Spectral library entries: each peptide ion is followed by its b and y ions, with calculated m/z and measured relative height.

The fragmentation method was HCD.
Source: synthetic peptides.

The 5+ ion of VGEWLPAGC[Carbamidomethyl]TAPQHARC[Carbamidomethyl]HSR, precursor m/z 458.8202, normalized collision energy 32
574.778 <100.0> y9²⁺;
660.821 <47.9> y11²⁺;
769.347 <42.4> y13²⁺;
804.865 <33.4> y14²⁺;
610.297 <32.3> y10²⁺;
569.263 <17.8> y15³⁺;
585.303 <16.4> b5;
286.140 <16.2> b3;
383.521 <15.1> y9³⁺;
462.222 <14.4> y7²⁺;
472.219 <11.9> b4;
740.836 <9.5> y12²⁺;
526.252 <8.8> y8²⁺;
175.119 <8.3> y1;
157.097 <6.9> b2;
393.693 <6.1> y6²⁺;
494.226 <3.6> y12³⁺;
262.151 <3.0> y2;
559.241 <3.0> y4;
513.234 <2.9> y13³⁺;
407.200 <2.4> y10³⁺;
536.913 <1.7> y14³⁺;
308.484 <1.7> y7³⁺;
187.085 <1.6> y4³⁺;
853.392 <1.4> y15²⁺;
440.883 <1.4> y11³⁺

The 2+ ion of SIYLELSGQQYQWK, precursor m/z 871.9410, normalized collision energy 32
1024.485 <100.0> y8;
364.187 <82.1> b3;
937.453 <63.2> y7;
1137.569 <58.3> y9;
201.123 <46.0> b2;
1266.611 <45.6> y10;
333.192 <40.7> y2;
624.314 <35.1> y4;
461.251 <21.6> y3;
477.271 <18.5> b4;
752.373 <17.1> y5;
606.313 <15.7> b5;
1379.695 <15.6> y11;
147.113 <12.8> y1;
880.431 <10.4> y6;
1542.759 <5.3> y12;
1119.568 <4.3> b10;
719.397 <3.1> b6;
569.288 <1.2> y9²⁺

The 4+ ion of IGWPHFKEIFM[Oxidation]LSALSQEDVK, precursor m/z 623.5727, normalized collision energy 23
705.341 <100.0> y6;
837.429 <63.1> b14²⁺;
618.309 <43.9> y5;
889.463 <38.9> y8;
818.425 <36.5> y7;
534.943 <21.9> b13³⁺;
353.174 <21.8> y6²⁺;
701.852 <21.4> b11²⁺;
793.400 <18.9> y20³⁺;
409.716 <18.4> y7²⁺;
490.251 <16.7> y4;
801.911 <16.3> b13²⁺;
976.495 <16.3> y9;
758.394 <15.4> b12²⁺;
893.971 <14.8> b15²⁺;
468.237 <13.0> b11³⁺;
246.181 <12.9> y2;
505.932 <11.6> b12³⁺;
558.622 <9.8> b14³⁺;
147.113 <7.7> y1;
712.366 <7.4> y18³⁺;
625.327 <6.6> b16³⁺;
596.316 <6.1> b15³⁺;
937.487 <6.0> b16²⁺;
749.370 <5.9> b19³⁺;
361.208 <5.7> y3;
357.192 <5.2> b3;
738.372 <4.1> b6;
309.658 <2.6> y5²⁺;
171.113 <2.1> b2;
628.335 <1.7> b10²⁺;
445.235 <1.6> y8²⁺